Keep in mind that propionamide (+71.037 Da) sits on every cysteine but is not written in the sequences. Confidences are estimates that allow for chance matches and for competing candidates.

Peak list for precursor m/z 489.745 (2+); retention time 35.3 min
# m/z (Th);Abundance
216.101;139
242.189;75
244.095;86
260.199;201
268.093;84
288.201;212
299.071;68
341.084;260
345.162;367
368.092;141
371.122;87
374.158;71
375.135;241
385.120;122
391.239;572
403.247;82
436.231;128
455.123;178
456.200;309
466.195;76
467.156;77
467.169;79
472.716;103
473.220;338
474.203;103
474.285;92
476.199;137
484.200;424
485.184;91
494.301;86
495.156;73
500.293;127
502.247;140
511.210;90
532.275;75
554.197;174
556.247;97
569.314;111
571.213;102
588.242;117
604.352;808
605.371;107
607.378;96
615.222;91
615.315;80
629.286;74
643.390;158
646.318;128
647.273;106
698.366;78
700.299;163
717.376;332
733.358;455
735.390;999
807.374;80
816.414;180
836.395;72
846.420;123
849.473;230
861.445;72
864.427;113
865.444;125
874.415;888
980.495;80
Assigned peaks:
a2: 216.101
y2-H2O: 242.189
b2: 244.095
y2: 260.199
int MNV: 345.162
b3: 375.135
y3: 391.239
int EMNV: 474.203
int MNVM: 476.199
b5-NH3: 571.213
b5: 588.242
y5: 604.352
y6: 735.390
y7-H2O: 846.420
y7: 864.427
Candidates: {"NEMNVMLK": "confident, 99%"}
Chemical formula: C40H71N11O13S2
Calculated mass: 977.4674 Da
Intensity explained: 36%
Bond coverage: 5 of 7
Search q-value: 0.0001
Protein match: Inositol monophosphatase 1 (IMPA1, P29218)

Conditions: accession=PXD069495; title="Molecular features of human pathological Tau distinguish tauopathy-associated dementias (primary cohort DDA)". The sample was taken from Homo sapiens. Conditions of this sample: material: cerebral cortex; clinical group: chronic traumatic encephalopathy; extract: sarkosyl-insoluble fraction. Digestion was done with trypsin. Acquisition was done on timsTOF Pro.